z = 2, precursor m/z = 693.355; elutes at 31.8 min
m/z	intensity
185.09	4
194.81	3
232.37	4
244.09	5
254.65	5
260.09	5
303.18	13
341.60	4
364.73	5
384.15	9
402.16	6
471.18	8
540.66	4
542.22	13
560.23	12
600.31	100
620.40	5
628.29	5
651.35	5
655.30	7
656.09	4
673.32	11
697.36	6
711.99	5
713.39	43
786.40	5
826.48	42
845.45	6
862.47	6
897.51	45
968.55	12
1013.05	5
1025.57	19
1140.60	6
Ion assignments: y2 (303.18), y5 (600.31), y6 (713.39), y7 (826.48), y8 (897.51), y9 (968.55), y10 (1025.57), y11 (1140.60), b7 (560.23), b8 (673.32), b9 (786.40), b6-18 (471.18), b7-18 (542.22), b8-18 (655.30), internal DGA (244.09), internal SDG (260.09)
Assignment: SASDGAALIPAEQR - 0.99
Chemical formula: C57H96N18O22
Bonds covered: 8 of 13
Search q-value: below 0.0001

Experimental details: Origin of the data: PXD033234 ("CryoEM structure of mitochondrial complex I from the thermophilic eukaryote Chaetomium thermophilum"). The biological material was derived from Thermochaetoides thermophila. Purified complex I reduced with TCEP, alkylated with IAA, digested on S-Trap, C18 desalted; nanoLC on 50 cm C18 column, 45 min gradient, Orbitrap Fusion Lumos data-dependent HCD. Sample conditions: material: purified mitochondrial complex I. Proteins were proteolysed with trypsin. For these measurements the instrument was Orbitrap Fusion Lumos and fragmentation was done by HCD.